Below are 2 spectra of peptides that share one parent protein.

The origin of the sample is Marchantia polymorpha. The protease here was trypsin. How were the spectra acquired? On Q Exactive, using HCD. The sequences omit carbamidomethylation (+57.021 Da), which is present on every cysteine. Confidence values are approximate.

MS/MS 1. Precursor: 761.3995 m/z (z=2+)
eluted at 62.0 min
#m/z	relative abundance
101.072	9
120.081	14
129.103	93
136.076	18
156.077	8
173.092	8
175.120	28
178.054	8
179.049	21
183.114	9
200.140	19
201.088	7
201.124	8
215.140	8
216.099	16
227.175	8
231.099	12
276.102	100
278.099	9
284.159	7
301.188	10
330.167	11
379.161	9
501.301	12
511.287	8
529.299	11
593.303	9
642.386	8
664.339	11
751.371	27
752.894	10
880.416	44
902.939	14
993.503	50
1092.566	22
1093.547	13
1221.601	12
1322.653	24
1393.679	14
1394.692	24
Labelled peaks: y1+ 175.120 | y5+ 593.303 | y6+ 664.339 | y7+ 751.371 | y8+ 880.416 | y9+ 993.503 | y10+ 1092.566 | y11+ 1221.601 | y12+ 1322.653 | y13+ 1393.679 | b2+ 200.140 | b3+ 301.188 | b5+ 529.299 | b6+ 642.386 | b2-NH3+ 183.114 | b3-NH3+ 284.159 | b5-H2O+ 511.287 | a5+ 501.301 | p-NH3++ 752.894 | int AT 173.092 | int AE 201.088 | int TE 231.099 | int TEV 330.167 | imm F 120.081
Interpretation: KATEVLESAFAAER
Confidence: 99%

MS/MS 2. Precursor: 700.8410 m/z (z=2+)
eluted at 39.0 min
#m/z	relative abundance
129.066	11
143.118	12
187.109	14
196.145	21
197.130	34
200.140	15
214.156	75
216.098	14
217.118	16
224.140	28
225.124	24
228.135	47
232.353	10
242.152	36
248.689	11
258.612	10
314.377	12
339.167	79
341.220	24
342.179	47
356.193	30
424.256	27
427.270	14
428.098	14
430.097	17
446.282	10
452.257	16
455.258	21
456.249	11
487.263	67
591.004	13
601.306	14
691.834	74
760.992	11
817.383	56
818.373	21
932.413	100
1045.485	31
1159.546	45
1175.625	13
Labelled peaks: y4+ 487.263 | y5+ 601.306 | y7+ 817.383 | y8+ 932.413 | y9+ 1045.485 | y10+ 1159.546 | b2+ 242.152 | b3+ 356.193 | y2-H2O+ 216.098 | b2-H2O+ 224.140 | b2-NH3+ 225.124 | b3-NH3+ 339.167 | b4-NH3+ 452.257 | a2+ 214.156 | p-H2O++ 691.834 | int LN-CO 200.140 | int LN 228.135 | int LNI 341.220 | int LNID 456.249
Interpretation: QLNIDDTNPRQS
Confidence: 99%

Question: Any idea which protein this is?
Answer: C-CAP/cofactor C-like domain-containing protein (AXG93_613s1030, A0A176VNS2).

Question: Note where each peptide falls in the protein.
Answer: KATEVLESAFAAER (92-105), QLNIDDTNPRQS (381-392).

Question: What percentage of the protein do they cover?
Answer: The protein has 520 residues and they cover 26 of them (5%).